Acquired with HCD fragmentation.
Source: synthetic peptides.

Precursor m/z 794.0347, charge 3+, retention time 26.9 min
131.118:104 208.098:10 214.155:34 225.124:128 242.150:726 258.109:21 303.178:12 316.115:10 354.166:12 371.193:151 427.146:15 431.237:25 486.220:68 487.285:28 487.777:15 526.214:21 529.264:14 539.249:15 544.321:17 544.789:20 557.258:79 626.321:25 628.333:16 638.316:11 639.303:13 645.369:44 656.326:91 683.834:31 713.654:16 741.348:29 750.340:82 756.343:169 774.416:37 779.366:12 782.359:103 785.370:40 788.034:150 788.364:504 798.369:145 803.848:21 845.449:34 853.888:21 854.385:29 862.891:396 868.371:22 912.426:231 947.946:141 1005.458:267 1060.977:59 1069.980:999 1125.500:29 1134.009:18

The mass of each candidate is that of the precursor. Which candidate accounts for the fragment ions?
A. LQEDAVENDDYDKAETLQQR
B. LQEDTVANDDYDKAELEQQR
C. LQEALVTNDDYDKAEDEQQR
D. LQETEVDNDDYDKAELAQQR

The answer is A. b and y ions matched: 25 for A, 10 for B, 7 for C and 7 for D.

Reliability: very high
Identified fragments: a(2) = 214.16, b(2)-NH3 = 225.12, b(2) = 242.15, internal QE = 258.11, y(2) = 303.18, internal EDA = 316.12, b(3)-NH3 = 354.17, b(3) = 371.19, y(3) = 431.24, b(4) = 486.22, a(5) = 529.26, b(5)-H2O = 539.25, y(4) = 544.32, y(9)(2+) = 544.79, b(5) = 557.26, y(10)(2+) = 626.32, a(6) = 628.33, b(6)-H2O = 638.32, b(6)-NH3 = 639.30, y(5) = 645.37, b(6) = 656.33, y(11)(2+) = 683.83, y(18)(3+) = 713.65, y(12)(2+) = 741.35, y(19)(3+) = 756.34, y(6) = 774.42, b(7) = 785.37, precursor-H2O(3+) = 788.03, precursor-NH3(3+) = 788.36, y(13)(2+) = 798.37, b(14)(2+) = 803.85, y(7) = 845.45, y(14)-H2O(2+) = 853.89, y(14)-NH3(2+) = 854.39, y(14)(2+) = 862.89, b(15)(2+) = 868.37, y(15)(2+) = 912.43, y(16)(2+) = 947.95, y(17)(2+) = 1005.46, y(18)-H2O(2+) = 1060.98, y(18)(2+) = 1069.98, y(19)-NH3(2+) = 1125.50, y(19)(2+) = 1134.01